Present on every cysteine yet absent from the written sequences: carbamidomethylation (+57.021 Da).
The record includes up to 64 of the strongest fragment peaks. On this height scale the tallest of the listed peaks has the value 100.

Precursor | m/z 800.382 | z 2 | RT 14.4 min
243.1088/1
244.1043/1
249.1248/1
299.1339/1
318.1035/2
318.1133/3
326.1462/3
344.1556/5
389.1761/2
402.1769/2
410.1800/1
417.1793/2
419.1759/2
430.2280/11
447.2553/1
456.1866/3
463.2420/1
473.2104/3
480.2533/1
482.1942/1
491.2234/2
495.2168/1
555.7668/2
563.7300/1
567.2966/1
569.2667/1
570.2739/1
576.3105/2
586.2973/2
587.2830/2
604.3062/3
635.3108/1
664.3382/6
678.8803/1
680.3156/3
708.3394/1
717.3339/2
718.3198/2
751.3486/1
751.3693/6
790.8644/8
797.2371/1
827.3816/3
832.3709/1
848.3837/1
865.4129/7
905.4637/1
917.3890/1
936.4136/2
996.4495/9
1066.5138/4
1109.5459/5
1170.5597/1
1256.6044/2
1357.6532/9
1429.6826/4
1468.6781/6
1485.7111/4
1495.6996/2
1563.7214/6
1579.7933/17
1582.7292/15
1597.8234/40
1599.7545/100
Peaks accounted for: y4 = 430.2280; y6 = 664.3382; y7 = 751.3693; y8 = 865.4129; y9 = 996.4495; y10 = 1109.5459; y11 = 1256.6044; y12 = 1357.6532; y14 = 1485.7111; b3 = 243.1088; b4 = 344.1556; b5 = 491.2234; b6 = 604.3062; b9 = 936.4136; y8-NH3 = 848.3837; y14-NH3 = 1468.6781; b4-H2O = 326.1462; b5-H2O = 473.2104; b6-H2O = 586.2973; b6-NH3 = 587.2830; b7-H2O = 717.3339; b7-NH3 = 718.3198; a6 = 576.3105; precursor = 1599.7545; int(NSP) = 299.1339
Peptide call: NGATFLMNSPHPADK (99%)
Mods: none | Formula: C69H106N20O22S | Bond coverage: 9 of 14 | Protein: Pyruvate flavodoxin/ferredoxin oxidoreductase domain protein (Amuc_0799, B2UQ98) | Position in protein: 519-533 | Taxon: Akkermansia muciniphila | Measured neutral mass: 1598.749 Da | Termini: one end was not made by the enzyme | Stretches of unproven order: G2-A3, P10-H11, P12-K15

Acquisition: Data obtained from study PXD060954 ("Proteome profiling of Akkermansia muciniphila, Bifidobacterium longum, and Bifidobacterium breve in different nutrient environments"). The sample was sourced from Akkermansia muciniphila ATCC BAA-835. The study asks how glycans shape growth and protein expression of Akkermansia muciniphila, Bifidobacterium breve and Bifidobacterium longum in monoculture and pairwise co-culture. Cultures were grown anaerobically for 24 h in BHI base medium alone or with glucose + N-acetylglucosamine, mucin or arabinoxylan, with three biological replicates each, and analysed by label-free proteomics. Sample details: strain: ATCC BAA-835; treatment: monoculture; medium: BHI base medium; material: cell pellet; time: 24 h. Protease for the digest: trypsin. Spectra from timsTOF Pro.